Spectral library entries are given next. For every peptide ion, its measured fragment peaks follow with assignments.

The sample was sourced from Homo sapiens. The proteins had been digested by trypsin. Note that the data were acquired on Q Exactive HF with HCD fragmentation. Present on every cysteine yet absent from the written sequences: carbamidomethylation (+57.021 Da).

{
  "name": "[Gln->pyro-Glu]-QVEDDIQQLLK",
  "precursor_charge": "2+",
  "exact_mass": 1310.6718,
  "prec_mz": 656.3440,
  "ms2": [[91.9014, 250], [101.0714, 108, "Imm-Q"], [102.0556, 620, "Imm-E"], [110.0715, 368], [120.0808, 1000], [129.1023, 500, "y1-H2O"], [130.0650, 78], [130.0863, 429, "y1-NH3"], [136.0758, 295], [147.1126, 671, "y1"], [159.0911, 90], [169.0972, 82], [175.1195, 151], [183.1130, 765, "a2"], [185.1650, 298], [201.1231, 261], [211.1081, 321, "b2"], [227.0664, 109, "internal ED-H2O"], [245.0768, 145, "internal ED"], [260.1976, 426, "y2"], [340.1500, 97, "b3"], [342.0919, 292, "internal EDD-H2O"], [351.3424, 89], [360.1039, 116, "internal EDD"], [373.2817, 165, "y3"], [409.1714, 93], [501.3373, 91, "y4"], [570.2010, 154, "b5"], [612.3727, 342, "y5-NH3"], [616.3320, 107], [629.3983, 376, "y5"], [713.3959, 256], [742.4738, 124, "y6"], [972.5228, 112, "y8"]]
}
Reliability: secure

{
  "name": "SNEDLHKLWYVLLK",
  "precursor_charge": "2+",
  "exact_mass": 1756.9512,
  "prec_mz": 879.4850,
  "ms2": [[129.1024, 602, "y1-H2O"], [130.0864, 308, "y1-NH3"], [136.0757, 608, "Imm-Y"], [147.1129, 750, "y1"], [159.0916, 342, "Imm-W"], [202.0824, 531, "b2"], [235.1445, 609, "internal YV-CO"], [260.1969, 1000, "y2"], [263.1393, 392, "internal YV"], [373.2807, 607, "y3"], [446.1519, 521, "b4"], [472.3488, 361, "y4"], [562.2999, 263, "internal LWYV"], [629.8115, 323], [643.8110, 405, "b10++"], [668.2972, 329, "a6"], [679.3539, 376], [693.3438, 319, "b11++"], [696.2961, 740, "b6"], [700.8551, 279], [749.8868, 305, "b12++"], [750.3896, 366, "b12++ isotope"], [821.4980, 303, "y6"], [824.3892, 627, "b7"], [872.4462, 724], [919.4622, 332, "b8-H2O"], [934.5764, 440, "y7"], [935.5919, 224], [937.4695, 589, "b8"], [940.5394, 259], [1053.6357, 242], [1062.6722, 544, "y8"], [1123.5552, 353, "b9"], [1199.7283, 412, "y9"], [1262.6650, 220], [1286.6245, 253, "b10"], [1287.5999, 262], [1385.6918, 371, "b11"], [1452.8083, 254], [1498.7681, 320, "b12"]]
}
Reliability: secure

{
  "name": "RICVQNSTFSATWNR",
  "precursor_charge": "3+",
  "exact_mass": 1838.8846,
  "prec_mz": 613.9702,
  "ms2": [[159.0913, 106, "Imm-W"], [175.1189, 114, "y1"], [215.6156, 67, "b3++"], [221.1287, 73], [251.1512, 51], [270.1921, 68, "b2"], [272.1366, 124, "y2-NH3"], [289.1620, 94, "y2"], [329.1804, 64, "b5++"], [420.7113, 114, "b7-H2O++"], [430.2230, 326, "b3"], [458.2140, 62, "y3-NH3"], [462.2252, 65], [471.7361, 50], [475.2409, 209, "y3"], [501.2957, 227, "a4"], [529.2914, 426, "b4"], [546.3191, 143], [576.2879, 414, "y4"], [629.3560, 85, "a5"], [647.3255, 470, "y5"], [657.3493, 541, "b5"], [674.3779, 72], [716.3489, 105, "y6-H2O"], [734.3568, 1000, "y6"], [743.3978, 73, "a6"], [754.3683, 58, "b6-NH3"], [771.3918, 398, "b6"], [830.4296, 99, "a7"], [840.4131, 171, "b7-H2O"], [858.4232, 134, "b7"], [863.4219, 89, "y7-H2O"], [864.4037, 68, "y7-NH3"], [881.4257, 667, "y7"], [915.4496, 101], [931.4772, 145, "a8"], [941.4605, 291, "b8-H2O"], [959.4716, 236, "b8"], [982.4715, 242, "y8"], [1069.5061, 49, "y9"]]
}
Reliability: secure